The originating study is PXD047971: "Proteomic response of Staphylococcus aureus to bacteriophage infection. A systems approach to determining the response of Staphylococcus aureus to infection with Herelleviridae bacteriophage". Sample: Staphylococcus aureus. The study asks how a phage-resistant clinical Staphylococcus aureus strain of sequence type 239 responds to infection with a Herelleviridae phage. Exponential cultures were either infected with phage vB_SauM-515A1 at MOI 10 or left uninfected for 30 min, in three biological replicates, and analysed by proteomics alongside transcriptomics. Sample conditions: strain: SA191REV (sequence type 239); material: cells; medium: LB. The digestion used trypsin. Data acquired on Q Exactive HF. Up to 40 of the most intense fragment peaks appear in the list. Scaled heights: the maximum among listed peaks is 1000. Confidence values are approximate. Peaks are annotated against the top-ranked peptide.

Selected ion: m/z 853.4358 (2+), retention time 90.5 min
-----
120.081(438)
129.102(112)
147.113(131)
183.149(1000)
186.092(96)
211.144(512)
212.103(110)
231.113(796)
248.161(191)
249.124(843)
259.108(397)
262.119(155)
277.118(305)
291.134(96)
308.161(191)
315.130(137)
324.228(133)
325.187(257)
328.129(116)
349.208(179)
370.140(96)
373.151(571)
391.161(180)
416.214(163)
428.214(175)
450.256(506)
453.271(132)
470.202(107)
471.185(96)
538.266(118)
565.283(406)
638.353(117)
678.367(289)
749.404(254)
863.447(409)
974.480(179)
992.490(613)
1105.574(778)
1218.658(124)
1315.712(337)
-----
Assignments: y1 = 147.11, y2 = 248.16, y3 = 349.21, y4 = 450.26, y5 = 565.28, y6 = 678.37, y7 = 749.40, y8 = 863.45, y9 = 992.49, y10 = 1105.57, y11 = 1218.66, y12 = 1315.71, b2 = 277.12, b3 = 391.16, y1-H2O = 129.10, y9-H2O = 974.48, b2-H2O = 259.11, b3-H2O = 373.15, b4-H2O = 470.20, b4-NH3 = 471.19, a2 = 249.12, internal-PI-CO = 183.15, internal-PI = 211.14, internal-NP = 212.10, internal-FN = 262.12, internal-ENA = 315.13, internal-PII = 324.23, internal-NPI = 325.19, internal-IENA = 428.21, internal-PIIE = 453.27, internal-PIIENA = 638.35, F immonium = 120.08
Interpretation: EFNPIIENALDTTTK
Estimated probability: 0.99
Modifications: none; Precursor mass error: +0.0 ppm; Intensity explained: 86%; Bond coverage: 13 of 14; Neutral mass: 1704.857 Da; Order taken from the database: E1-F2